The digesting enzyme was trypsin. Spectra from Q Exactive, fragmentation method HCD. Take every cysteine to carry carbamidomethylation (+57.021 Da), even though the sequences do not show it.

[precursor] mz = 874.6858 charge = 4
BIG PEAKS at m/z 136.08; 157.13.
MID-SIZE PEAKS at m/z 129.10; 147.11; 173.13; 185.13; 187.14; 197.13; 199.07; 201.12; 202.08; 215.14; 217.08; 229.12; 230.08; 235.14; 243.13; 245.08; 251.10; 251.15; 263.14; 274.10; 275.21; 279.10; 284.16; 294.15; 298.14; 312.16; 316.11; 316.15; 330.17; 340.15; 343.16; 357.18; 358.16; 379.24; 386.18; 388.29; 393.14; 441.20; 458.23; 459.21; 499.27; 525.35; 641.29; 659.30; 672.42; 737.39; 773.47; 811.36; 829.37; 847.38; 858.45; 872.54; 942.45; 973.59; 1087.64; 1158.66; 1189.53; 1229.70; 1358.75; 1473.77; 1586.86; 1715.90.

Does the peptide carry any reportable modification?
The answer is no.

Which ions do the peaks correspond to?
129.10 y1-H2O, 136.08 Y immonium, 147.11 y1, 157.13 a2, 173.13 internal SI-CO, 185.13 b2, 187.14 internal TI-CO, 197.13 internal TI-H2O, 199.07 internal DT-H2O, 201.12 internal SI, 202.08 internal GGS, 215.14 internal TI, 217.08 internal DT, 229.12 internal VE, 230.08 internal ND, 235.14 internal YV-CO, 243.13 internal IE, 245.08 internal DE, 251.10 internal DY-CO, 251.15 internal HL, 263.14 internal YV, 274.10 internal GDT, 275.21 y2, 279.10 internal DY, 298.14 internal VES-H2O, 312.16 internal ESI-H2O, 316.11 internal DEA, 316.15 internal VES, 330.17 internal ESI, 340.15 internal EID-H2O, 343.16 internal IND, 357.18 b4, 358.16 internal EID, 379.24 internal HLK, 386.18 internal TFH, 388.29 y3, 393.14 internal NDY, 458.23 b5, 459.21 internal ESIE, 499.27 internal TFHL, 525.35 y4, 641.29 b8-H2O, 659.30 b8, 672.42 y5, 737.39 y13++, 773.47 y6, 829.37 b10-H2O, 847.38 b10, 858.45 y15++, 872.54 y7, 942.45 b11-H2O, 973.59 y8, 1087.64 y9, 1158.66 y10, 1189.53 b13, 1229.70 y11, 1358.75 y12, 1473.77 y13, 1586.86 y14, 1715.90 y15

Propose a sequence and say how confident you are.
ALGDTGGSSTINDYVESIEIDEAANTVTFHLKK
How sure: firm, 99%

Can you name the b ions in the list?
b2, b4, b5, b8, b10 and b13.

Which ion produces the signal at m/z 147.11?
Identity of m/z 147.11: y1 - the last residue (K), charge 1+.

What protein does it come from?
Peptide ABC transporter, peptide-binding protein OppA (oppA, Q73NT1), residues 127 to 159.